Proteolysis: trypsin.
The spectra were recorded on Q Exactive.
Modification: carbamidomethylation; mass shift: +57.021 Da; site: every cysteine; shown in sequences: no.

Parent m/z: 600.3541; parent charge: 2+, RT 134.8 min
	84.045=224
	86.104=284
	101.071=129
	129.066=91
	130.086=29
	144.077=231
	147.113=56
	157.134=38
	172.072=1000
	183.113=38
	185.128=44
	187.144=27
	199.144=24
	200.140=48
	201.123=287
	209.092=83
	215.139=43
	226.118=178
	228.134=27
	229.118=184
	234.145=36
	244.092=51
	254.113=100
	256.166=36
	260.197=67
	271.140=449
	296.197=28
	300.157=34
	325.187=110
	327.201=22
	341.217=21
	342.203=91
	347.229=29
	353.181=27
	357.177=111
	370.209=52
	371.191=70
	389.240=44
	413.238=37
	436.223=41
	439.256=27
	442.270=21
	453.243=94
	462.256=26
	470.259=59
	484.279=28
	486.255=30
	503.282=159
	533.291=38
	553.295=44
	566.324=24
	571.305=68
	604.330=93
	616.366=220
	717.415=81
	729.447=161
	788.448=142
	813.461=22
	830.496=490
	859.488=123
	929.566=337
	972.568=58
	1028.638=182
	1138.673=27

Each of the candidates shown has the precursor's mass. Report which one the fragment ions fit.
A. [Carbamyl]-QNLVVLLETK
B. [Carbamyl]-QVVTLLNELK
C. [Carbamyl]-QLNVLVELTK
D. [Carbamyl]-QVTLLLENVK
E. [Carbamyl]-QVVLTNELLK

(B)

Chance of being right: 0.90
Fragment ions: 84.045 imm(E-18), 101.071 imm(Q), 130.086 y1-17, 144.077 a1, 147.113 y1, 172.072 b1, 183.113 internal-VT-18, 187.144 internal-TL-28, 199.144 internal-VV, 200.140 internal-LN-28, 201.123 internal-VT, 215.139 internal-TL, 228.134 internal-LN, 244.092 internal-NE, 254.113 b2-17, 260.197 y2, 271.140 b2, 341.217 internal-LLN, 353.181 b3-17, 357.177 internal-LNE, 370.209 b3, 389.240 y3, 453.243 b4-18, 470.259 internal-LLNE, 486.255 y4-17, 503.282 y4, 566.324 b5-18, 616.366 y5, 729.447 y6, 830.496 y7, 929.566 y8, 1028.638 y9